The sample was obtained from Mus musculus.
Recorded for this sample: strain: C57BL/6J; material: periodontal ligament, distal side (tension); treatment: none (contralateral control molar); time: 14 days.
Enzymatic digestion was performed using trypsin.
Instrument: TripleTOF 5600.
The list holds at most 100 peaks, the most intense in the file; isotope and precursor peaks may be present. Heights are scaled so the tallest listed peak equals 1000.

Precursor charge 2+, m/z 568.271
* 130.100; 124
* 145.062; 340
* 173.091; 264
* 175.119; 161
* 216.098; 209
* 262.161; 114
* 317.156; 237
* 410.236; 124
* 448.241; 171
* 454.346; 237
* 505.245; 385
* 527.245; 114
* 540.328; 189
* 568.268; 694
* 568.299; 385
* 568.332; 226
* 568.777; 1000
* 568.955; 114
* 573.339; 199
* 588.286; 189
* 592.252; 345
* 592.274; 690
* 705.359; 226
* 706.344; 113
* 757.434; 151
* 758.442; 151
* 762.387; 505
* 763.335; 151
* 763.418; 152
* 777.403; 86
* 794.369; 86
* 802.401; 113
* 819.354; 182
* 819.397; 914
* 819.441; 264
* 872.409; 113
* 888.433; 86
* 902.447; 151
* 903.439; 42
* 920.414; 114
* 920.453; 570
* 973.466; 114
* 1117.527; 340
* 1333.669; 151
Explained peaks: y9 819.397, y6 592.274, y10 920.453, y8 762.387, y5 505.245, b2 145.062, y7 705.359, b3 216.098, y1 175.119, y10-H2O 902.447, y11-H2O 973.466, y10-NH3 903.439
Rank 1: SGATGGLSGGESR, almost certain, 99%
Mods: none
Calculated monoisotopic mass: 1134.5265 Da
Explained intensity: 38%
Protein: Centromere protein V (Cenpv, Q9CXS4)
Measured neutral mass: 1134.527 Da
Order taken from the database: S1-G2, G9-S12